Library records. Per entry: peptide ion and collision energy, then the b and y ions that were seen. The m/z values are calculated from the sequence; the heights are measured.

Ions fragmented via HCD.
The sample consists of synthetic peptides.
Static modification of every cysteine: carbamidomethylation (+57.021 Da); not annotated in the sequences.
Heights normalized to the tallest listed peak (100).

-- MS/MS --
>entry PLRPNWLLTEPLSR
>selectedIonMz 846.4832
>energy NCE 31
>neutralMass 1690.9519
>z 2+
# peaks
pic 472.288 / 100 <y4>
pic 1220.679 / 83 <b10>
pic 1325.721 / 75 <y11>
pic 367.245 / 63 <b3>
pic 175.119 / 48 <y1>
pic 815.462 / 19 <y7>
pic 702.378 / 15 <y6>
pic 211.144 / 9 <b2>
pic 990.588 / 9 <b8>
pic 741.415 / 7 <y12^2>
pic 928.546 / 7 <y8>
pic 1091.636 / 6 <b9>
pic 1517.848 / 6 <b13>
pic 764.420 / 5 <b6>
pic 877.504 / 5 <b7>

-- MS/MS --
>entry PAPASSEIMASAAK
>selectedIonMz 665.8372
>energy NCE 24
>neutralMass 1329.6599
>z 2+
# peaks
pic 581.792 / 100 <y12^2>
pic 1162.577 / 17 <y12>
pic 169.097 / 11 <b2>
pic 617.311 / 7 <y13^2>
pic 994.487 / 7 <y10>
pic 907.455 / 3 <y9>
pic 1065.525 / 3 <y11>
pic 337.187 / 2 <b4>
pic 578.297 / 2 <y6>
pic 691.381 / 2 <y7>
pic 820.423 / 2 <y8>
pic 1233.614 / 1 <y13>

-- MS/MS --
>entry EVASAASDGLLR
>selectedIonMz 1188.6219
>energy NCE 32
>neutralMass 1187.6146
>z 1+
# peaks
pic 458.309 / 100 <y4>
pic 175.119 / 18 <y1>
pic 1059.579 / 6 <y11>
pic 901.426 / 4 <b10>
pic 788.342 / 3 <b9>
pic 288.203 / 2 <y2>
pic 529.262 / 2 <b6>
pic 573.336 / 2 <y5>

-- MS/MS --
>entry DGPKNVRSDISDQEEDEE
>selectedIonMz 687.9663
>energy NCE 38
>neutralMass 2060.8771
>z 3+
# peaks
pic 148.060 / 100 <y1>
pic 642.813 / 72 <b12^2>
pic 485.241 / 70 <b9^2>
pic 585.299 / 48 <b11^2>
pic 427.728 / 29 <b8^2>
pic 706.842 / 22 <b13^2>
pic 969.475 / 18 <b9>
pic 1284.618 / 18 <b12>
pic 541.783 / 16 <b10^2>
pic 1169.591 / 15 <b11>
pic 854.448 / 13 <b8>
pic 771.363 / 10 <b14^2>
pic 277.103 / 7 <y2>
pic 512.246 / 7 <b5>
pic 270.108 / 5 <b3>
pic 611.315 / 5 <b6>
pic 835.884 / 5 <b15^2>
pic 1082.559 / 5 <b10>
pic 398.203 / 4 <b4>
pic 893.398 / 4 <b16^2>
pic 384.212 / 3 <b7^2>
pic 392.130 / 3 <y3>
pic 767.416 / 3 <b7>
pic 173.056 / 2 <b2>
pic 1412.676 / 2 <b13>

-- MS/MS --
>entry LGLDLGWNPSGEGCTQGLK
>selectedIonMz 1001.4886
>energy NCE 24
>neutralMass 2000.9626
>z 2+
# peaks
pic 1133.526 / 100 <y11>
pic 1247.568 / 46 <y12>
pic 1490.669 / 26 <y14>
pic 869.452 / 25 <b8>
pic 399.224 / 15 <b4>
pic 755.409 / 13 <b7>
pic 763.377 / 13 <y7>
pic 1433.648 / 13 <y13>
pic 949.441 / 11 <y9>
pic 802.380 / 10 <y15^2>
pic 512.308 / 8 <b5>
pic 1036.473 / 7 <y10>
pic 317.218 / 6 <y3>
pic 569.329 / 5 <b6>
pic 859.894 / 5 <y16^2>
pic 147.113 / 4 <y1>
pic 546.325 / 4 <y5>
pic 916.436 / 4 <y17^2>
pic 1239.600 / 4 <b12>
pic 1603.753 / 4 <y15>
pic 892.419 / 3 <y8>
pic 284.197 / 2 <b3>
pic 445.277 / 2 <y4>
pic 706.355 / 2 <y6>
pic 944.947 / 2 <y18^2>
pic 966.504 / 2 <b9>
pic 1053.536 / 2 <b10>
pic 1685.759 / 2 <b16>
pic 1855.864 / 2 <b18>
pic 260.197 / 1 <y2>
pic 567.266 / 1 <y11^2>
pic 717.328 / 1 <y13^2>
pic 1456.653 / 1 <b14>

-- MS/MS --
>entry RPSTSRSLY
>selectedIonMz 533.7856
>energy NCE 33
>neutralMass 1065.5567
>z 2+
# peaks
pic 910.463 / 100 <y8>
pic 182.081 / 39 <y1>
pic 443.249 / 31 <b8^2>
pic 343.191 / 27 <b6^2>
pic 386.707 / 25 <b7^2>
pic 455.735 / 23 <y8^2>
pic 813.410 / 15 <y7>
pic 295.165 / 10 <y2>
pic 529.273 / 7 <b5>
pic 625.330 / 5 <y5>
pic 726.378 / 5 <y6>
pic 254.161 / 4 <b2>
pic 442.241 / 3 <b4>
pic 538.298 / 2 <y4>

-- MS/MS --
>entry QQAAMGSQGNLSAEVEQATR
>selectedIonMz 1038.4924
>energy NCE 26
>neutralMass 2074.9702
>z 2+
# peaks
pic 990.485 / 100 <y9>
pic 1274.634 / 86 <y12>
pic 1546.746 / 68 <y15>
pic 604.305 / 50 <y5>
pic 903.453 / 45 <y8>
pic 703.373 / 36 <y6>
pic 832.416 / 36 <y7>
pic 1402.692 / 36 <y13>
pic 1677.786 / 36 <y16>
pic 399.199 / 32 <b4>
pic 1103.569 / 32 <y10>
pic 328.162 / 27 <b3>
pic 475.262 / 27 <y4>
pic 1489.724 / 27 <y14>
pic 257.124 / 23 <b2>
pic 839.397 / 23 <y16^2>
pic 910.434 / 23 <y18^2>
pic 974.463 / 23 <y19^2>
pic 347.204 / 18 <y3>
pic 530.239 / 18 <b5>
pic 1217.612 / 18 <y11>
pic 1819.860 / 18 <y18>
pic 1748.823 / 14 <y17>
pic 175.119 / 9 <y1>
pic 276.167 / 9 <y2>
pic 674.293 / 9 <b7>
pic 1086.500 / 9 <b11>
pic 587.261 / 5 <b6>
pic 802.351 / 5 <b8>
pic 874.915 / 5 <y17^2>

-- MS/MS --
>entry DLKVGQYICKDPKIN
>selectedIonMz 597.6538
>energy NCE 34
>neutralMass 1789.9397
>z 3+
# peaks
pic 471.293 / 100 <y4>
pic 133.061 / 42 <y1>
pic 456.282 / 25 <b4>
pic 246.145 / 24 <y2>
pic 660.834 / 22 <b11^2>
pic 641.362 / 18 <b6>
pic 717.874 / 18 <y12^2>
pic 229.118 / 17 <b2>
pic 804.425 / 16 <b7>
pic 874.445 / 16 <y7>
pic 668.340 / 14 <y11^2>
pic 773.408 / 13 <b13^2>
pic 357.213 / 11 <b3>
pic 714.414 / 11 <y6>
pic 586.320 / 10 <y5>
pic 781.922 / 10 <y13^2>
pic 374.240 / 9 <y3>
pic 437.726 / 9 <y7^2>
pic 603.321 / 8 <b10^2>
pic 709.361 / 7 <b12^2>
pic 575.800 / 4 <y9^2>
pic 917.509 / 4 <b8>
pic 987.529 / 4 <y8>
pic 321.184 / 3 <b6^2>
pic 357.711 / 3 <y6^2>
pic 494.268 / 3 <y8^2>
pic 513.303 / 3 <b5>
pic 1320.662 / 3 <b11>
pic 402.716 / 2 <b7^2>
pic 829.950 / 2 <b14^2>
pic 1150.593 / 2 <y9>
pic 639.829 / 1 <y10^2>
pic 838.464 / 1 <y14^2>
pic 1077.540 / 1 <b9>
pic 1205.635 / 1 <b10>

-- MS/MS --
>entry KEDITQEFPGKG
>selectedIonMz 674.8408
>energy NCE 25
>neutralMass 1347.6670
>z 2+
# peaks
pic 358.208 / 100 <y4>
pic 991.473 / 73 <b8>
pic 505.277 / 28 <y5>
pic 863.426 / 24 <y8>
pic 844.405 / 23 <b7>
pic 1091.537 / 23 <y10>
pic 1220.579 / 20 <y11>
pic 204.134 / 15 <y2>
pic 486.256 / 15 <b4>
pic 373.172 / 14 <b3>
pic 1145.547 / 14 <b10>
pic 261.156 / 12 <y3>
pic 637.325 / 10 <b11^2>
pic 976.510 / 10 <y9>
pic 258.145 / 7 <b2>
pic 634.320 / 7 <y6>
pic 715.362 / 7 <b6>
pic 762.378 / 7 <y7>
pic 587.304 / 6 <b5>
pic 1088.526 / 4 <b9>
pic 422.706 / 2 <b7^2>
pic 544.767 / 1 <b9^2>

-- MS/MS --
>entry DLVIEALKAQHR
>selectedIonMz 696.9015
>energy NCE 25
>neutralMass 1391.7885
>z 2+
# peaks
pic 328.187 / 100 <b3>
pic 533.312 / 96 <y9^2>
pic 639.369 / 89 <y5>
pic 952.532 / 81 <y8>
pic 511.274 / 78 <y4>
pic 229.118 / 67 <b2>
pic 582.846 / 67 <y10^2>
pic 823.490 / 59 <y7>
pic 641.350 / 52 <b6>
pic 1065.616 / 48 <y9>
pic 175.119 / 44 <y1>
pic 752.453 / 44 <y6>
pic 441.271 / 33 <b4>
pic 476.770 / 30 <y8^2>
pic 440.236 / 26 <y3>
pic 754.435 / 26 <b7>
pic 953.567 / 26 <b9>
pic 312.178 / 22 <y2>
pic 570.313 / 22 <b5>
pic 1218.684 / 15 <b11>
pic 1081.625 / 11 <b10>
pic 1164.685 / 4 <y10>